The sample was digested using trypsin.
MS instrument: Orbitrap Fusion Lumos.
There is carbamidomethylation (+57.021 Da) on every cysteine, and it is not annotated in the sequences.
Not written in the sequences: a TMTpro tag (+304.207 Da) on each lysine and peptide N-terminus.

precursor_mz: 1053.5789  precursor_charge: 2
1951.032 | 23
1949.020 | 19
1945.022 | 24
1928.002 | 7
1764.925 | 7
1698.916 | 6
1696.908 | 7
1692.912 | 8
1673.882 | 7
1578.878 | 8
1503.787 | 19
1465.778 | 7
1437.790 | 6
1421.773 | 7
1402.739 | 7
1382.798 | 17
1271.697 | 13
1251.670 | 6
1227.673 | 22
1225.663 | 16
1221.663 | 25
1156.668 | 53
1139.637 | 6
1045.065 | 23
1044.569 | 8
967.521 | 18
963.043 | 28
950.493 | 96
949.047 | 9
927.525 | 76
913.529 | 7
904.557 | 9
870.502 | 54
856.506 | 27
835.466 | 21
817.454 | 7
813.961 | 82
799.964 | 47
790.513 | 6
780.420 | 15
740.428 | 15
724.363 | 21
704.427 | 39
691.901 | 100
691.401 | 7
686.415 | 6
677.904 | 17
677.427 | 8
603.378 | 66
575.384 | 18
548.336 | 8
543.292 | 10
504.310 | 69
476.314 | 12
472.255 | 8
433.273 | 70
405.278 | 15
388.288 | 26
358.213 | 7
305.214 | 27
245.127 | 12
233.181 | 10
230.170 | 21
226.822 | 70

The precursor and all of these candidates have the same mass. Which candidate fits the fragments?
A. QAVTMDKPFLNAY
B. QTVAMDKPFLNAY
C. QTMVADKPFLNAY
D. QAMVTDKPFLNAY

QAVTMDKPFLNAY, listed as A. Number of matched b and y ions: 19 for A, 16 for B, 14 for C and 15 for D.

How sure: 99%
Fragment annotation:
m/z 245.13: int. PF
m/z 305.21: tag ion
m/z 358.21: int. PFL
m/z 405.28: a1
m/z 433.27: b1
m/z 472.26: int. PFLN
m/z 476.31: a2
m/z 504.31: b2
m/z 543.29: int. PFLNA
m/z 548.34: int. DK
m/z 575.38: a3
m/z 603.38: b3
m/z 677.43: int. KPF
m/z 686.42: b4-H2O
m/z 691.90: b7++
m/z 704.43: b4
m/z 724.36: y6
m/z 740.43: b8++
m/z 780.42: int. TMDK
m/z 790.51: int. KPFL
m/z 813.96: b9++
m/z 817.45: b5-H2O
m/z 835.47: b5
m/z 870.50: b10++
m/z 927.53: b11++
m/z 950.49: b6
m/z 963.04: b12++
m/z 1044.57: p-H2O++
m/z 1045.07: p-NH3++
m/z 1139.64: y7-NH3
m/z 1156.67: y7
m/z 1271.70: y8
m/z 1382.80: b7
m/z 1402.74: y9
m/z 1503.79: y10
m/z 1673.88: y12